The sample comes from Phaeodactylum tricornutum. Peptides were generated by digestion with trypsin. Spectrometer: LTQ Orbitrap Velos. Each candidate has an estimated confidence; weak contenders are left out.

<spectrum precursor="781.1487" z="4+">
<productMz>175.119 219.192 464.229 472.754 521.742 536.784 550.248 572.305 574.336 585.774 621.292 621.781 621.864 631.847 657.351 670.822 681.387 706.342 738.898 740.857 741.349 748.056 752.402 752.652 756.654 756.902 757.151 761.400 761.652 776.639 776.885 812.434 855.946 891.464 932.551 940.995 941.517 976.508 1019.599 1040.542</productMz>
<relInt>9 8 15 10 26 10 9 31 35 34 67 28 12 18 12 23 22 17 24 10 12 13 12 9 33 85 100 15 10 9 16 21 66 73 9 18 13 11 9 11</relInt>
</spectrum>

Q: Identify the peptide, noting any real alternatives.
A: (+304.21)-ARS(+79.97)IDDGAAVASFDVDGASPVEK(+304.21)R
Conf.: very high, 99%

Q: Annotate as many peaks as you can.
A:
  757.151 precursor-H3PO4++++ M+2
  756.902 precursor-H3PO4++++ M+1
  891.464 y14++
  621.292 b9++
  855.946 y13++
  574.336 y8++
  585.774 b8++
  756.654 precursor-H3PO4++++
  572.305 b9-H3PO4++
  521.742 b6++
  738.898 y11++
  670.822 b10++
  681.387 y10++
  812.434 b4+
  631.847 y9++
  940.995 y15++
  706.342 b11++
  776.885 precursor-NH3++++
  464.229 b5++
  657.351 b11-H3PO4++
  741.349 b12-NH3++
  1040.542 y18++
  976.508 y16++
  740.857 b12-H2O++
  536.784 b8-H3PO4++
  472.754 b6-H3PO4++
  776.639 precursor-H2O++++
  1019.599 y6+
  175.119 y1+
  550.248 b7++

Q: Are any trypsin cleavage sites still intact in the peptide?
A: Missed after R2 and K23; count 2.

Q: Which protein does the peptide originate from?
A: Uncharacterized protein (PTTT1_LOCUS9795, A0A8J9X2A1), residues 6 to 29.

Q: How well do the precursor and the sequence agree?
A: The error is -1.5 ppm, given a calculated m/z of 781.1498.

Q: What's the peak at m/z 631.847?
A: The ion observed at m/z 631.847 is y9++. It represents the last 9 residues (DGASPVEKR), charge 2+.